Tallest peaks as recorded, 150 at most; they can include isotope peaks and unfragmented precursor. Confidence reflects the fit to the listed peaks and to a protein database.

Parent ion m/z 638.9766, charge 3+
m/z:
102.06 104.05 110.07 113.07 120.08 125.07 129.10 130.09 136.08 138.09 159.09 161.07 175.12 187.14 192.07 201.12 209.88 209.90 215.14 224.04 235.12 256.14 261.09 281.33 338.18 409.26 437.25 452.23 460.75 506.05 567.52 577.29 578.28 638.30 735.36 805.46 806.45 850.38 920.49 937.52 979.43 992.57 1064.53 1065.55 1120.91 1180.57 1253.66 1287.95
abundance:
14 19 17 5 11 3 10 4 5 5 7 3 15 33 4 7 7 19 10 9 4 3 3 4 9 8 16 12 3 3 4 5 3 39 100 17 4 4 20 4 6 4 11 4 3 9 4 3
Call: VTVHPTLGMEDPWNYR (confidence 99%)
Chemical formula: C86H127N23O25S
Monoisotopic mass: 1913.9094 Da
Matched intensity: 61%
Backbone bonds with an ion: 9 of 15
Species: Bacillus subtilis
Stretches of unproven order: V1-T2, V3-H4, P5-G8, P12-W13
Explained peaks: 102.06: imm. E; 104.05: imm. M; 110.07: imm. H; 136.08: imm. Y; 159.09: imm. W; 175.12: y1; 187.14: internal TL-CO; 201.12: b2; 215.14: internal TL; 235.12: internal HP; 261.09: internal ME; 338.18: y2; 409.26: a4; 437.25: b4; 452.23: y3; 735.36: y5; 805.46: b8; 979.43: y7; 1065.55: b10; 1180.57: b11

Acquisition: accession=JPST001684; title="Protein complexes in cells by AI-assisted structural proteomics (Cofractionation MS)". Taxonomy: Bacillus subtilis subsp. subtilis str. 168. The sample: strain: 168. Digested with trypsin. Spectrometer: Q Exactive.